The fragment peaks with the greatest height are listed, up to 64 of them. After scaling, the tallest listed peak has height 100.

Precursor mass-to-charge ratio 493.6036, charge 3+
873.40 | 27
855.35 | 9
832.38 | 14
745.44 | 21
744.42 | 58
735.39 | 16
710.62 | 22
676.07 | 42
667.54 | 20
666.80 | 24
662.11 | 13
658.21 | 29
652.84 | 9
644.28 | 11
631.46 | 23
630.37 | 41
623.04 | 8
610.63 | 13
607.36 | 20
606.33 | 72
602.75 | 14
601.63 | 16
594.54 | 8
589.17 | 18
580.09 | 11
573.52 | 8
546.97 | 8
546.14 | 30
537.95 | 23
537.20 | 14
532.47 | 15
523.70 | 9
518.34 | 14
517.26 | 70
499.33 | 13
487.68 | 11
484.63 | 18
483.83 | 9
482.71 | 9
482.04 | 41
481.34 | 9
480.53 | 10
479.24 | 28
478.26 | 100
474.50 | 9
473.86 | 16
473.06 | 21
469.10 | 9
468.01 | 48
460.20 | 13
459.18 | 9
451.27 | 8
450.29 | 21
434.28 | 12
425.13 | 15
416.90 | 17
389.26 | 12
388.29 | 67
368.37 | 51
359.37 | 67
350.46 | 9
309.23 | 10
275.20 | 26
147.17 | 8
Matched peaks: 147.17 (y1 +K); 275.20 (y3 +GA); 388.29 (y4 +I); 517.26 (y5 +E); 630.37 (y6 +I); 744.42 (y7 +N); 873.40 (y8 +E); 662.11 (y12++); 478.26 (b4); 606.33 (b5 +K); 735.39 (b6 +E); 368.37 (b6++); 425.13 (b7++ +N); 482.04 (b8++ +I); 546.14 (b9++ +E); 666.80 (b12++ +IGA); 499.33 (y5-H2O); 460.20 (b4-H2O); 359.37 (b6-H2O++); 487.68 (parent-H2O+++); 389.26 (y4 13C); 479.24 (b4 13C); 518.34 (y5 13C); 607.36 (b5 13C); 745.44 (y7 13C)
ID: RGTYKENIEIGAK
Estimated confidence: confident, 99%
Other candidates: none
PTMs: none | Formula: C64H107N19O21 | Calculated mass: 1477.7889 Da | Precursor mass error: +0.1 ppm | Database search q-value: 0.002 | Source protein: Pectinesterase (KIW84_034786, A0A9D4Y0A7) | Residues: 275-287 | Neutral mass: 1477.789 Da | Residues whose order the peaks leave open: G2-Y4, G11-A12

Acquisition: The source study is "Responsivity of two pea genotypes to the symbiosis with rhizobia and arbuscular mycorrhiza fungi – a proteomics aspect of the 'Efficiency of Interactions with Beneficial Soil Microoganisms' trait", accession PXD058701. organism=Lathyrus oleraceus. Experimental condition: strain: k-8274 (cv. Vendevil, highly responsive); material: root; treatment: Rhizobium leguminosarum bv. viciae RCAM 1026 + arbuscular mycorrhizal fungi; time: 4 weeks growth; medium: non-sterile soil. Protease used: trypsin. Acquired on LTQ Orbitrap with CID. Expect fragment mass errors of up to 0.5 m/z.